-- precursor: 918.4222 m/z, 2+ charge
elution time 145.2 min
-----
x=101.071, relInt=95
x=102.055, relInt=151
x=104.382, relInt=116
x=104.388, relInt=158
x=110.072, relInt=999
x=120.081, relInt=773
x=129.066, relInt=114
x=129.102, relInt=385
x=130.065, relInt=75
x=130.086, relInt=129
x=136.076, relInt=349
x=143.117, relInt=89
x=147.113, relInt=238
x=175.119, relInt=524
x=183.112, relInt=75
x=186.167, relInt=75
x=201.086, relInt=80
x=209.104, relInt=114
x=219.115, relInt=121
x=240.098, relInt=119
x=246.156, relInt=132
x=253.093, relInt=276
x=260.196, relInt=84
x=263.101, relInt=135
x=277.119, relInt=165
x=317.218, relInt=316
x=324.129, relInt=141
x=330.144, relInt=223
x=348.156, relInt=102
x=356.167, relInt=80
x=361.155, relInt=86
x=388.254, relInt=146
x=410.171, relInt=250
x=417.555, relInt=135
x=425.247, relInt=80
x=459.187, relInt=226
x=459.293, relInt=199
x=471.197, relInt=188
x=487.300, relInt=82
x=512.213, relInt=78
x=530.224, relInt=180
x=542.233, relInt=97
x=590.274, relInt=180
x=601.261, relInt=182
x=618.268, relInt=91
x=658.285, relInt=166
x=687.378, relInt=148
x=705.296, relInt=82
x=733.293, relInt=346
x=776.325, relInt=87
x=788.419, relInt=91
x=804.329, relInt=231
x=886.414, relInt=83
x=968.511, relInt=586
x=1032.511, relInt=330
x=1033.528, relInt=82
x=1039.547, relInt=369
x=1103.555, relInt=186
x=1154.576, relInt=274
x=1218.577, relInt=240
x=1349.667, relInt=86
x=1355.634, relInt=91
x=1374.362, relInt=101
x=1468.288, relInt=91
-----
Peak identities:
ion	m/z
y1 +R	175.119
y2 +A	246.156
y4 +QI	487.300
y6 +AE	687.378
y7 +T	788.419
y9 +PM(ox)	1032.511
y10 +A	1103.555
y11 +D	1218.577
y12 +H	1355.634
b2 +FD	263.101
b3 +F	410.171
b5 +AH	618.268
b6 +D	733.293
b7 +A	804.329
y9-CH4SO	968.511
y10-CH4SO	1039.547
y11-CH4SO	1154.576
a5	590.274
a6	705.296
internal AHD	324.129
internal DFAH	471.197
Q immonium	101.071
E immonium	102.055
H immonium	110.072
F immonium	120.081
Best hit: FDFAHDAPM(ox)TAEQIAR, secure, 99%
Modifications: oxidation on M9
Formula: C80H118N22O26S
Calculated mass: 1834.8308 Da
Precursor error: -0.5 ppm
Explained intensity: 55%
Bonds covered: 11 of 15
From protein: Alanine--tRNA ligase (alaS, Q7WHL6)
Protein's organism: Bordetella bronchiseptica
Precursor neutral mass: 1834.830 Da
Order not fixed by the main ion series: F1-D2, P8-M9, A11-E12, Q13-I14

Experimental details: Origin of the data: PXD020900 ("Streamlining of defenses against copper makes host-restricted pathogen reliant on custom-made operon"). This sample is of Bordetella bronchiseptica origin. The sample: material: cells; medium: Stainer-Scholte medium. Proteolytic enzyme: trypsin. Data were collected on Q Exactive.